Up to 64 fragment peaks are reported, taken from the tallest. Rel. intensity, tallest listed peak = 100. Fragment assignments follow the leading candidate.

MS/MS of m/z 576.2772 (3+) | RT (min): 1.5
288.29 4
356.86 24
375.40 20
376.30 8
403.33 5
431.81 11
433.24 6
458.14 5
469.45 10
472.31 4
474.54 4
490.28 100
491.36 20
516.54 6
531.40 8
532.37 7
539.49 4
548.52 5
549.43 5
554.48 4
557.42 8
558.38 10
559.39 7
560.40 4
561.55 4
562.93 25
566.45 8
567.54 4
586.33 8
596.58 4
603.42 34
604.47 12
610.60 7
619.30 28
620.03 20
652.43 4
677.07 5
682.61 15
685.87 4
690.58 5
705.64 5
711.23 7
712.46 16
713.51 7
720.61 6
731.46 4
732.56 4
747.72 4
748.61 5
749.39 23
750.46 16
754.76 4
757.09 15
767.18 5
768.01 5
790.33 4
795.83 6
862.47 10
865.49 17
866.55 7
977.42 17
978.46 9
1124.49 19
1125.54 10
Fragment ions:
288.29  y2
490.28  y4
603.42  y5
750.46  y6
865.49  y7
433.24  y7++
757.09  y12++
458.14  b4
749.39  b6
862.47  b7
431.81  b7++
977.42  b8
1124.49  b9
619.30  b10++
472.31  y4-H2O
375.40  y3 or b6++
491.36  y4 iso1
604.47  y5 iso1
866.55  y7 iso1
978.46  b8 iso1
1125.54  b9 iso1
Rank 1: DVDQQYLDFLDSLR
Certainty: 0.99
Lower-ranked matches: none
Mods: none
Molecular formula: C76H115N19O27
Calculated mass: 1725.8210 Da
Share of listed intensity explained: 55%
Precursor neutral mass: 1725.810 Da
Order taken from the database: D1-V2, D3-Q4, Q5-Y6, D11-S12, L13-R14

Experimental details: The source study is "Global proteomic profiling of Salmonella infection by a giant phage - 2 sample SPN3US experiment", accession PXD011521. Proteins were digested with trypsin. For these measurements the instrument was LTQ Orbitrap Velos. Fragment masses are of low resolution, good to about 0.5 m/z.